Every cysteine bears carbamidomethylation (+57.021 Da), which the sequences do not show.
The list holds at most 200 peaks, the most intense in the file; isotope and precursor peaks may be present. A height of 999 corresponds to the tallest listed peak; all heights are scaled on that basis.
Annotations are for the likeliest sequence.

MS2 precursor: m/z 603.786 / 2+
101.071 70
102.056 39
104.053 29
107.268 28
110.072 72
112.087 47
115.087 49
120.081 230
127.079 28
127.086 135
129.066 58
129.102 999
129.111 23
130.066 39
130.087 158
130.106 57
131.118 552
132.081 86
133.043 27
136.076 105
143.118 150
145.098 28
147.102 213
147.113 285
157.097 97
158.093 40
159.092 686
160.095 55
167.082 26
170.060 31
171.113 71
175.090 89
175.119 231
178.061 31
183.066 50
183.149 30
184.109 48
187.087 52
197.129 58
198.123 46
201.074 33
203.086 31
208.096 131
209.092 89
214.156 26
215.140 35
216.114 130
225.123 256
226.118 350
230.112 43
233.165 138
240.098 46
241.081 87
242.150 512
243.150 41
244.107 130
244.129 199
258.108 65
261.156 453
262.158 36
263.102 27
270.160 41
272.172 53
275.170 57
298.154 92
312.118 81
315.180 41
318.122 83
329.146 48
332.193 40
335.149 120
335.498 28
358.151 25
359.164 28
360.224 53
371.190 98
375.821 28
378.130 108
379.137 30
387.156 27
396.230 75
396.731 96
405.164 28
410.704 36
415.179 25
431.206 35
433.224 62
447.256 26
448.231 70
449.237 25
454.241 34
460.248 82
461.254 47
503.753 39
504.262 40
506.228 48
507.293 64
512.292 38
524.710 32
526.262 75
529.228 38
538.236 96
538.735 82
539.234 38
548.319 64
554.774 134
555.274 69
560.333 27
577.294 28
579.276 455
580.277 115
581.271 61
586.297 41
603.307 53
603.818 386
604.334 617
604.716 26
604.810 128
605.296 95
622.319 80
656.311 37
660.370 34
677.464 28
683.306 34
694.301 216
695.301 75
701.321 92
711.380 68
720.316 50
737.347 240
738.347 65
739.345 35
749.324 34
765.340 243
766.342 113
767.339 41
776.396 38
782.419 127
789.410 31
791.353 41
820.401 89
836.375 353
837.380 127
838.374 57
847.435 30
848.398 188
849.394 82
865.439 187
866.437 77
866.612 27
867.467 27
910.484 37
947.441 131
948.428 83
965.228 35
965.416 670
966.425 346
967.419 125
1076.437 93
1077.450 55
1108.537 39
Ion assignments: [(965.416, "y8"), (242.150, "b2"), (579.276, "y4"), (836.375, "y7"), (966.425, "y8 iso1"), (225.123, "b2-NH3"), (765.340, "y6"), (175.119, "y1"), (694.301, "y5"), (837.380, "y7 iso1"), (335.149, "y2"), (580.277, "y4 iso1"), (766.342, "y6 iso1"), (371.190, "b3"), (538.236, "y9-H2O 2+"), (1076.437, "y9-NH3"), (318.122, "y2-NH3"), (538.735, "y9-H2O 2+ iso1"), (695.301, "y5 iso1"), (101.071, "immonium Q"), (448.231, "y3"), (258.108, "internal-AAD"), (329.146, "internal-QEA"), (112.087, "immonium R-NH3"), (767.339, "y6 iso2"), (158.093, "y1-NH3"), (102.056, "immonium E"), (539.234, "y9-H2O 2+ iso2"), (431.206, "y3-NH3"), (104.053, "immonium M"), (405.164, "internal-MLC"), (133.043, "immonium C(cam)"), (214.156, "a2"), (449.237, "y3 iso1")]
Sequences that fit:
  LQEAADMLCR, high, 99%
PTMs: only the fixed ones
Elemental formula: C48H83N15O17S2
Monoisotopic mass: 1205.5533 Da
Share of listed intensity explained: 29%
Cleavages seen: 8 of 9
Neutral mass: 1205.557 Da
Likely interfering peptide: VGWKDDFVNK (2+, m/z 604.31): y1 147.113, b2 157.097, y2 261.156, y3 360.224, y4 507.293, b5 586.297, y5 622.319, b6 701.321, y6 737.347, b7 848.398, y7 865.439, y9 1108.537

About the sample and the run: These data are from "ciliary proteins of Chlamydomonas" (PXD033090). Organism: Chlamydomonas reinhardtii. Conditions of this sample: strain: 21gr (CC-1690, mt+); genotype: wild type; material: cilia. The proteins had been digested by trypsin. Mass spectrometer: Q Exactive HF. Fragmentation method: HCD.